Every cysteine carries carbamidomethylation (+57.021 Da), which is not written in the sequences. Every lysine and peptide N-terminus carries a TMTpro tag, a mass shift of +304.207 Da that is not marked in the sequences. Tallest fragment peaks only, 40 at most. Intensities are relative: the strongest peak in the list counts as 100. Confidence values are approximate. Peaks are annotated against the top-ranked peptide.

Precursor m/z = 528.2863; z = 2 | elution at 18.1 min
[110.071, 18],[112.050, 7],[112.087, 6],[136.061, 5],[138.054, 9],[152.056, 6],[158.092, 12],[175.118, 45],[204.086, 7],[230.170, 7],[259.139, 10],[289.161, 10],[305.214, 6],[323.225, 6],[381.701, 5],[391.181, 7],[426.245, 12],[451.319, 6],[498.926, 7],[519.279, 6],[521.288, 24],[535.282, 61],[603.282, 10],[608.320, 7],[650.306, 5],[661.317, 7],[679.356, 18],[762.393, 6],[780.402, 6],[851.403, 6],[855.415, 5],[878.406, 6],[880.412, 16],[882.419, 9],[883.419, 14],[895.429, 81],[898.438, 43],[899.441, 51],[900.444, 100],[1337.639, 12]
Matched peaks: 112.087 -> immonium R-NH3; 158.092 -> y1-NH3; 175.118 -> y1; 259.139 -> y2-NH3; 305.214 -> cleaved tag; 519.279 -> precursor-H2O²⁺; 521.288 -> b2; 535.282 -> y5; 608.320 -> b3; 650.306 -> y6; 679.356 -> b4; 762.393 -> b5-H2O; 780.402 -> b5
Suggested sequence: TDSATTR - confident
Formula: C36[13C]7H75N11[15N]2O17; Precursor error: +0.1 ppm; Bonds covered: 6 of 6; Measured neutral mass: 1054.558 Da

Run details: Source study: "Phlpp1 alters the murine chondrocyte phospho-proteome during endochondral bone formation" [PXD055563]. Species of origin: Mus musculus. Recorded for this sample: material: chondrocytes; extract: total protein (unenriched); fraction: 01. The sample was digested using trypsin. The instrument used was Orbitrap Fusion Lumos.